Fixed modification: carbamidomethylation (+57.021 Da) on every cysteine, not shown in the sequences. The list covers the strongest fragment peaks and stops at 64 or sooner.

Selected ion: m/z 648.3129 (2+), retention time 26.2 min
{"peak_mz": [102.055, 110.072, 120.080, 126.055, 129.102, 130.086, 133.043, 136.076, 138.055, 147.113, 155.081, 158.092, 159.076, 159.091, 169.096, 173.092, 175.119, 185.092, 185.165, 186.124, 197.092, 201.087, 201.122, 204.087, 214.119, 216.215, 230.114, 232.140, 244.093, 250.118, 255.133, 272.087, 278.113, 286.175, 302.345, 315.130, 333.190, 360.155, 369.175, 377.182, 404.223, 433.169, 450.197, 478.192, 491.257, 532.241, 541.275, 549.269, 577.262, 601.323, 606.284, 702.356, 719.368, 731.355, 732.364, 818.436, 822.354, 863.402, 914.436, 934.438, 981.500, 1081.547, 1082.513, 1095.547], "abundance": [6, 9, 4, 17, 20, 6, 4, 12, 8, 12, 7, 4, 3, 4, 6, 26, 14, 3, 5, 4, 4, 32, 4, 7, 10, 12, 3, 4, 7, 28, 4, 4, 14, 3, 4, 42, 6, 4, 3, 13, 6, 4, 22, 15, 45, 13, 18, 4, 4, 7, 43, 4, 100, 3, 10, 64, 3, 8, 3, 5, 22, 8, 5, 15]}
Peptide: AENYVLDSATGR - very strong, 99%
Formula: C54H86N16O21; Error: -3.2 ppm; Matched intensity: 68%; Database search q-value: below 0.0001
Peaks accounted for: 102.06 immonium E; 136.08 immonium Y; 158.09 y1-17; 159.08 SA internal; 173.09 a2; 175.12 y1; 201.09 b2; 230.11 ATG internal; 232.14 y2; 244.09 EN internal; 250.12 NY-28 internal; 278.11 NY internal; 315.13 b3; 333.19 y3; 377.18 NYV internal; 404.22 y4; 450.20 a4; 478.19 b4; 491.26 y5; 549.27 a5; 577.26 b5; 606.28 y6; 719.37 y7; 818.44 y8; 981.50 y9; 1095.55 y10

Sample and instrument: Species: Giardia duodenalis assemblage B. Experimental condition: strain: WBC6; material: trophozoites; genotype: wild type (untransfected); medium: modified TYI-S-33. Digestion enzyme: trypsin. Fragmentation: HCD; instrument: Q Exactive HF.